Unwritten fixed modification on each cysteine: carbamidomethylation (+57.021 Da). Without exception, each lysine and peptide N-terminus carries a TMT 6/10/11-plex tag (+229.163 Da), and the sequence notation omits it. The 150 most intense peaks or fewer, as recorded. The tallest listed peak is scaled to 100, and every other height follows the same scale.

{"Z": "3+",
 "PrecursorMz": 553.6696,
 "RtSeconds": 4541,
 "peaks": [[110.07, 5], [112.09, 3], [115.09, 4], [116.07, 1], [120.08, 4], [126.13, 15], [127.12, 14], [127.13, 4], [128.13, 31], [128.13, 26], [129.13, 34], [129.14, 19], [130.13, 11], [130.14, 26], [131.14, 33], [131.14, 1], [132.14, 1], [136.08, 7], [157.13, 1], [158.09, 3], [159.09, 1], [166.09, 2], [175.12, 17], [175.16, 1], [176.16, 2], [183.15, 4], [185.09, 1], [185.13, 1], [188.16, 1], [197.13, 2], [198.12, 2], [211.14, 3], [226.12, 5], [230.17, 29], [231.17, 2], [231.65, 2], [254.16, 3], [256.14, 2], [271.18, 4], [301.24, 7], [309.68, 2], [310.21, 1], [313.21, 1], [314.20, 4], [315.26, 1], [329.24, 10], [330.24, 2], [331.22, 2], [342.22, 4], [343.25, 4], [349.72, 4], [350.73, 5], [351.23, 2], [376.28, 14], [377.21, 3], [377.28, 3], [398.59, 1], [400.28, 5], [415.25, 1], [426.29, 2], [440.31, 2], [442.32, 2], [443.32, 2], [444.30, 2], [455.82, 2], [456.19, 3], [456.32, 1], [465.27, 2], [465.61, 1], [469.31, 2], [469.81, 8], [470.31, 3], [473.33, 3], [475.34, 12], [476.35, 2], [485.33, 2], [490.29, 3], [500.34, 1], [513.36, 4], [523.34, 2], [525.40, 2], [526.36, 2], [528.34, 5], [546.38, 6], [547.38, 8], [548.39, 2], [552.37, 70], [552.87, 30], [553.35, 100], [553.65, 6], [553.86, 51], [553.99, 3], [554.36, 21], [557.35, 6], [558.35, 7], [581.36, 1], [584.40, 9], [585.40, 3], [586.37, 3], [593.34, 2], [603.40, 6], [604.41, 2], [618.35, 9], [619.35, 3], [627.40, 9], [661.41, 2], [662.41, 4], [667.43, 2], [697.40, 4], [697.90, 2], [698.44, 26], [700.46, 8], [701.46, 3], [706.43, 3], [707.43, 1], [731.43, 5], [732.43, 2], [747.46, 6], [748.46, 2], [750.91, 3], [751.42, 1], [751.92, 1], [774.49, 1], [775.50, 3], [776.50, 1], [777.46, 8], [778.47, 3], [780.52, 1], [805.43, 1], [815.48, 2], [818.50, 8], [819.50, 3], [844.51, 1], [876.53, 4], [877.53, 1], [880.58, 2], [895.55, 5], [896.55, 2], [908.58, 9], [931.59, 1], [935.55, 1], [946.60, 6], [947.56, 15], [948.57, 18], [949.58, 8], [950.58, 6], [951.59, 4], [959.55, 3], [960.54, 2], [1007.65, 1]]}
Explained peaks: 126.13 is reporter, 127.12 is reporter, 127.13 is reporter, 128.13 is reporter, 128.13 is reporter, 129.13 is reporter, 129.14 is reporter, 130.13 is reporter, 130.14 is reporter, 131.14 is reporter, 131.14 is reporter, 132.14 is reporter 13C, 230.17 is cleaved tag, 231.17 is cleaved tag 13C, 342.22 is y(4)-17^2, 350.73 is y(4)^2, 351.23 is y(4)^2 13C, 376.28 is y(1), 377.21 is b(1), 377.28 is y(1) 13C, 426.29 is b(2)-64, 475.34 is y(2), 476.35 is y(2) 13C, 490.29 is b(2), 554.36 is b(3)-64, 585.40 is y(3)-18, 586.37 is y(3)-17, 603.40 is y(3), 604.41 is y(3) 13C, 618.35 is b(3), 619.35 is b(3) 13C, 667.43 is b(4)-64, 700.46 is y(4), 701.46 is y(4) 13C, 731.43 is b(4), 732.43 is b(4) 13C, 780.52 is b(5)-64, 815.48 is y(5), 844.51 is b(5), 895.55 is b(6)-64, 896.55 is b(6)-64 13C, 959.55 is b(6), 960.54 is b(6) 13C
Top candidate: M(ox)LQLLDPQVK (prob. 0.99)
Elemental formula: C69[13C]8H133N15[15N]2O20S; Monoisotopic mass: 1657.9843 Da; Precursor error: +1.6 ppm; Explained intensity: 37%; Backbone bonds with an ion: 9 of 9; Measured neutral mass: 1657.987 Da
Another precursor seems to contribute: VALAYALR/2 at m/z 553.35, with 175.12 is y(1), 400.28 is b(2), 513.36 is b(3), 584.40 is b(4), 593.34 is y(5), 706.43 is y(6), 747.46 is b(5), 777.46 is y(7), 818.50 is b(6), 931.59 is b(7)

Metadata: organism=Synechococcus elongatus PCC 7942 = FACHB-805. Cleavage enzyme: trypsin. Instrument and fragmentation method: Orbitrap Fusion Lumos, HCD.